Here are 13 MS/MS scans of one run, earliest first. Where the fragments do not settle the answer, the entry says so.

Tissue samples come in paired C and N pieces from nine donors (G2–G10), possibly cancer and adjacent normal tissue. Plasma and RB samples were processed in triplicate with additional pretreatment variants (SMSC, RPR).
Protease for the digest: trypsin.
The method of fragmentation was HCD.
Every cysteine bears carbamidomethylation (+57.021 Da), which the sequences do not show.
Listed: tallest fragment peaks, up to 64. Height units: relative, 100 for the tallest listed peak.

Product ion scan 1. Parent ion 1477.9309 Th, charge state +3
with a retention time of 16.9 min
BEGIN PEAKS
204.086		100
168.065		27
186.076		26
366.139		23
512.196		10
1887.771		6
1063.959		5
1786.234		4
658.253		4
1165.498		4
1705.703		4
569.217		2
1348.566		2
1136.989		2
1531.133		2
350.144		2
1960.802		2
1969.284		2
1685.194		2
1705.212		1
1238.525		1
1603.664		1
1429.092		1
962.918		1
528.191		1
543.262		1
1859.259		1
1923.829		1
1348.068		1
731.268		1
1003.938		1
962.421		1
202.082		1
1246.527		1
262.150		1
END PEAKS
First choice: not identified

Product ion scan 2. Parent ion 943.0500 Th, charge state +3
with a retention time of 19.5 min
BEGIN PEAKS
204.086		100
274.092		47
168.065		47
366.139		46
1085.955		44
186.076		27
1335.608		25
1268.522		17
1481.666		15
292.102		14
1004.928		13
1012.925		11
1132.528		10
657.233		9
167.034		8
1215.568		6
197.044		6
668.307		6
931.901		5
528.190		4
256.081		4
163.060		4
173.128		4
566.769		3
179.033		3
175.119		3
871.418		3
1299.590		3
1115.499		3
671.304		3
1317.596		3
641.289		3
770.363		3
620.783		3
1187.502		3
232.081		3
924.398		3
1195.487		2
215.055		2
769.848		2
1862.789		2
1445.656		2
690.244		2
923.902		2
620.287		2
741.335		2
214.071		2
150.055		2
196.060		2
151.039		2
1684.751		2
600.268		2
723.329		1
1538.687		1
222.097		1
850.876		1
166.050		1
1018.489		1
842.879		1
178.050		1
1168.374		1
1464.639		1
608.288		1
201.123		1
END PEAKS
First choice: N[Glycan:HexNAc3Hex4Fuc1NeuAc1]FTVACQHR, good
Annotated peaks: ox HexNAc-2H2O 168.07 | int TV-CO 173.13 | y1+ 175.12 | ox HexNAc-H2O 186.08 | int TV 201.12 | ox HexNAc 204.09 | ox NeuAc-H2O 274.09 | ox NeuAc 292.10 | ox HexHexNAc 366.14 | ox Hex2HexNAc 528.19 | Y0++ 566.77 | y4+ 600.27 | ox HexHexNAcNeuAc 657.23 | Y1++ 668.31 | y5+ 671.30 | Y1+Fuc++ 741.34 | Y2++ 769.85 | Y2+Fuc++ 842.88 | Y3++ 850.88 | y7+ 871.42 | Y4++ 931.90 | Y5++ 1012.93 | y8+ 1018.49 | Y0+ 1132.53 | Y1+ 1335.61 | Y1+Fuc+ 1481.67 | Y2+ 1538.69 | Y2+Fuc+ 1684.75 | Y4+ 1862.79

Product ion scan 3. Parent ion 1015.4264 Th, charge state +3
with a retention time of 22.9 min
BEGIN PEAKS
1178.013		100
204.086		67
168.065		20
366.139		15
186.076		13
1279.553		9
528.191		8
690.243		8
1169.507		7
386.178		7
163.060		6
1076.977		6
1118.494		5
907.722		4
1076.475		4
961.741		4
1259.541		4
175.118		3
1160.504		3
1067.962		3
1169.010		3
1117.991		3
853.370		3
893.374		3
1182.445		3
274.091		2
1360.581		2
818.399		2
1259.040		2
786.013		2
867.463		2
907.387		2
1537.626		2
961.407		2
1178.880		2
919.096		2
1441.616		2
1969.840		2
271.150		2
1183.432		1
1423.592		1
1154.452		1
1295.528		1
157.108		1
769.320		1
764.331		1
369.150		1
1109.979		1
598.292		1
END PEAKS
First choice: RNDAGSYECEIQNPASAN[Glycan:HexNAc2Hex3]R, good
Annotated peaks: y1-H2O+ 157.11 | ox HexNAc-2H2O 168.07 | y1+ 175.12 | ox HexNAc-H2O 186.08 | ox HexNAc 204.09 | b2+ 271.15 | ox HexHexNAc 366.14 | b3-NH3+ 369.15 | b3+ 386.18 | ox Hex2HexNAc 528.19 | y6-NH3+ 598.29 | b7+ 764.33 | b13++ 769.32 | b15++ 853.37 | b8+ 893.37 | Y3+++ 907.39 | Y3+++ M+1 907.72 | Y4+++ 961.41 | Y4+++ M+1 961.74 | Y0++ 1076.48 | Y0++ M+1 1076.98 | a10+ 1154.45 | Y1++ 1178.01 | b10+ 1182.45 | Y2++ 1279.55 | b11+ 1295.53 | Y3++ 1360.58 | b12+ 1423.59 | Y4++ 1441.62 | b13+ 1537.63

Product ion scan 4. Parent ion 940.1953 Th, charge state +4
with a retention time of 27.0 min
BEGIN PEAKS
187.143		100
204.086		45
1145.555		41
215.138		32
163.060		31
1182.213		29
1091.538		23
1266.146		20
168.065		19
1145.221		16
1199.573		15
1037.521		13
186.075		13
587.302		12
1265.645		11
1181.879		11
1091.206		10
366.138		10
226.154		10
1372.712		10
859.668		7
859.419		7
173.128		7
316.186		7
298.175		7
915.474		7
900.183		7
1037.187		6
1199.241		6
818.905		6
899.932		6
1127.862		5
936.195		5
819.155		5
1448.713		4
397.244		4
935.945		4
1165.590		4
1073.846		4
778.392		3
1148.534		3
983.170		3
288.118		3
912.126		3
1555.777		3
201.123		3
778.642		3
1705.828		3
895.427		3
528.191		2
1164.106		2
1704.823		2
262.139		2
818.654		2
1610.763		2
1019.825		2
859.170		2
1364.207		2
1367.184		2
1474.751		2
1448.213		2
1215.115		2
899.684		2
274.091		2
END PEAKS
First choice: none found

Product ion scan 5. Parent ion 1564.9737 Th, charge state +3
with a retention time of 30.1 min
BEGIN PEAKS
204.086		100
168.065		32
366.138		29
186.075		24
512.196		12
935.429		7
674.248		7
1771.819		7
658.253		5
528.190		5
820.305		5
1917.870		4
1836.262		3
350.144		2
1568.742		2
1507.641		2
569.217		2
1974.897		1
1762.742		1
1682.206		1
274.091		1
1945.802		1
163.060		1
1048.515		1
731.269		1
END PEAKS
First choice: unidentified

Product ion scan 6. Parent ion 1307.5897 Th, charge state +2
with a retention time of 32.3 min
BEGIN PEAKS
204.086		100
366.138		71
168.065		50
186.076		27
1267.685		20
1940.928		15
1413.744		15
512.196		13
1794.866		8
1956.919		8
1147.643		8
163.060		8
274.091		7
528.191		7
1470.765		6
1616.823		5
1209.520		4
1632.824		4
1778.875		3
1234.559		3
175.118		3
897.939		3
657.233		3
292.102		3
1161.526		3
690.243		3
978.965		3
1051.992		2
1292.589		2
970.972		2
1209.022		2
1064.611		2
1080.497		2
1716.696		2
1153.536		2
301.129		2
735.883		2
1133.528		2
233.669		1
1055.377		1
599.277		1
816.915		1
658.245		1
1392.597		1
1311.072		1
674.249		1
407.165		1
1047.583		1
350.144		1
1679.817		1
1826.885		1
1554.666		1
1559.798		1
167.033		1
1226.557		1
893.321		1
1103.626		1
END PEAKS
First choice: unassigned

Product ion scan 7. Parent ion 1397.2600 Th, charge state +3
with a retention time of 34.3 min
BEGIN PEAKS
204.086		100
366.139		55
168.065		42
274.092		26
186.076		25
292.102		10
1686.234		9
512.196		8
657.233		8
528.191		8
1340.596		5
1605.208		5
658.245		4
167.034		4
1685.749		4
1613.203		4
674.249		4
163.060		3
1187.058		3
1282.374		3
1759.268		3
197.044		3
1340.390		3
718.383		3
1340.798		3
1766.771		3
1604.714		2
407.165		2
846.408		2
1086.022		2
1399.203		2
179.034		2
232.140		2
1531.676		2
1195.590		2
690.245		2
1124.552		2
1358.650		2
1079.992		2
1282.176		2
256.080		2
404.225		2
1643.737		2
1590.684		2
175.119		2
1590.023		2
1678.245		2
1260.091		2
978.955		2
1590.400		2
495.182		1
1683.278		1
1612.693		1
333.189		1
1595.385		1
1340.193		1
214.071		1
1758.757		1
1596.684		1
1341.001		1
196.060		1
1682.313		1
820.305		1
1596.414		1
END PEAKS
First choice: ITPNNN[Glycan:HexNAc3Hex6Fuc1NeuAc1]GTYACFVSNLATGR isolated at M+1, good
Annotated peaks: ox HexNAc-2H2O 168.07 | y1+ 175.12 | ox HexNAc-H2O 186.08 | ox HexNAc 204.09 | y2+ 232.14 | ox NeuAc-H2O 274.09 | ox NeuAc 292.10 | y3+ 333.19 | ox HexHexNAc 366.14 | y4+ 404.23 | ox HexHexNAcFuc 512.20 | ox Hex2HexNAc 528.19 | ox HexHexNAcNeuAc 657.23 | y7+ 718.38 | y10+ 1124.55 | Y1++ 1187.06 | y11+ 1195.59 | Y1+Fuc++ 1260.09 | y12+ 1358.65 | Y5++ 1531.68

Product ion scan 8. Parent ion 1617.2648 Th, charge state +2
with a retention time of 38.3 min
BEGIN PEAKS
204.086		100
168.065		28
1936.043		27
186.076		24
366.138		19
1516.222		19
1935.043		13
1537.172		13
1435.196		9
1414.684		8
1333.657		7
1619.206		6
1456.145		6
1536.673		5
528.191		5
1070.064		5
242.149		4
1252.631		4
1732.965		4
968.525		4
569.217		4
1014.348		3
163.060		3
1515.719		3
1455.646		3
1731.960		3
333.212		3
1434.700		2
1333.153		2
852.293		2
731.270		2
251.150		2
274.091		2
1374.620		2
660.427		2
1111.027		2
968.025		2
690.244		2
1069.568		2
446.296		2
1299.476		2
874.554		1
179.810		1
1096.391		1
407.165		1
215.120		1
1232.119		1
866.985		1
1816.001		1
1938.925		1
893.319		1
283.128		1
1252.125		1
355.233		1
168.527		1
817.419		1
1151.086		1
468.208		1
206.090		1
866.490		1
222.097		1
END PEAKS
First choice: LQLSNGN[Glycan:HexNAc5Hex3]MTLTLLSVK, good
Annotated peaks: ox HexNAc-2H2O 168.07 | ox HexNAc-H2O 186.08 | ox HexNAc 204.09 | b2+ 242.15 | y3+ 333.21 | b3+ 355.23 | ox HexHexNAc 366.14 | y4+ 446.30 | ox Hex2HexNAc 528.19 | y6+ 660.43 | Y0++ 866.49 | Y0++ M+1 866.99 | y8+ 874.55 | Y1++ 968.03 | Y1++ M+1 968.53 | Y2++ 1069.57 | Y0+ 1731.96 | Y0+ M+1 1732.97 | Y1+ 1935.04 | Y1+ M+1 1936.04

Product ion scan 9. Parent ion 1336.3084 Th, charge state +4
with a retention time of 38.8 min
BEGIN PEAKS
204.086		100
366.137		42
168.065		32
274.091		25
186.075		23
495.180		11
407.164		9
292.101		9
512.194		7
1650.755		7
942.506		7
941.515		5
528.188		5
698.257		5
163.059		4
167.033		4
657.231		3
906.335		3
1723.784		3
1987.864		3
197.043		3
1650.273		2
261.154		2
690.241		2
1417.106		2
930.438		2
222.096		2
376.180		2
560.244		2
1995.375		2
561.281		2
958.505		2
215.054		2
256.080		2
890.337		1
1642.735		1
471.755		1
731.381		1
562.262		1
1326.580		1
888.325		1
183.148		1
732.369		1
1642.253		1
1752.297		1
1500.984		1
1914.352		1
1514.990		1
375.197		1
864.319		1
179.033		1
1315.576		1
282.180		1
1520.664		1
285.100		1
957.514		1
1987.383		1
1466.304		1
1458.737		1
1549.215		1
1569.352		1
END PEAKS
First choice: unidentified

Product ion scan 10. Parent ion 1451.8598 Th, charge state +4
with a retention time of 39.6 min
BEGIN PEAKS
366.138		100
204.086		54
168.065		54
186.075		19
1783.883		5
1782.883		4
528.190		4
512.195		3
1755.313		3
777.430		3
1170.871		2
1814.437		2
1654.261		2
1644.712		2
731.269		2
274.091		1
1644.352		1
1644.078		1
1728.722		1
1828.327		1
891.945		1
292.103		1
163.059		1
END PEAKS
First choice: none found

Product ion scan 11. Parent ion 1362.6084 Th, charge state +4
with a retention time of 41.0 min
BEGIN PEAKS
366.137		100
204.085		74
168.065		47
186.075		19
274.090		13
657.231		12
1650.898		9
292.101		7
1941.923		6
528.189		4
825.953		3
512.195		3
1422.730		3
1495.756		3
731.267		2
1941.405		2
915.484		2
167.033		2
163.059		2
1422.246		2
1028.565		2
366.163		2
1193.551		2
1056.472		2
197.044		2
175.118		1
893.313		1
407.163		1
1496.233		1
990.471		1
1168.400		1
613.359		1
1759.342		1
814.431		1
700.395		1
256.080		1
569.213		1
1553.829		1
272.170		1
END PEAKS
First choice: no confident match

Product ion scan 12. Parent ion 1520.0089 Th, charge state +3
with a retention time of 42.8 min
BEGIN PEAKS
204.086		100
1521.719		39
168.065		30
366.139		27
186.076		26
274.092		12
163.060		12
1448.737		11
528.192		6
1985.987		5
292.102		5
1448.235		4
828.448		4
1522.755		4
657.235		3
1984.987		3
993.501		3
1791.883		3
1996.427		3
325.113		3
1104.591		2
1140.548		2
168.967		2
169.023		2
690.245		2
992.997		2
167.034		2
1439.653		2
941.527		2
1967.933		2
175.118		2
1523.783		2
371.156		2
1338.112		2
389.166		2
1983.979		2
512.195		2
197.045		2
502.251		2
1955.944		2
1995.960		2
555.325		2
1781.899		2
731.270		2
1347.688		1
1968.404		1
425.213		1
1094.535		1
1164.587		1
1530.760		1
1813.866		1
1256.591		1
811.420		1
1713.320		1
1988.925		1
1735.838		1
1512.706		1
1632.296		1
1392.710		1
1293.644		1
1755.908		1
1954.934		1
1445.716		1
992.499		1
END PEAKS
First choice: not identified

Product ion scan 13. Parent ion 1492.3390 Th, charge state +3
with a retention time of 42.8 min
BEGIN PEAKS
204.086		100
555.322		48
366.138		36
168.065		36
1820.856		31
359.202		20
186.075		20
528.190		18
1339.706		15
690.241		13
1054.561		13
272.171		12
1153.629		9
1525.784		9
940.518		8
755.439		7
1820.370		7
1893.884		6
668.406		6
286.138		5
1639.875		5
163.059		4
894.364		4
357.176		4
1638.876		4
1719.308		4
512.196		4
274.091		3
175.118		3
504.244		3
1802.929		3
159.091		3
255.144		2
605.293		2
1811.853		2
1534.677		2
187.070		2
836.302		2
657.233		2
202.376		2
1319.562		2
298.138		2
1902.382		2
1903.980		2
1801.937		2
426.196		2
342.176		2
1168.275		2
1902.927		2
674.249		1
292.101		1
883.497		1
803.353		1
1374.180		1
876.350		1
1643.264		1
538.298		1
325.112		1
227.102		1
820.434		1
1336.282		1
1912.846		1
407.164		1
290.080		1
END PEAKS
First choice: not identified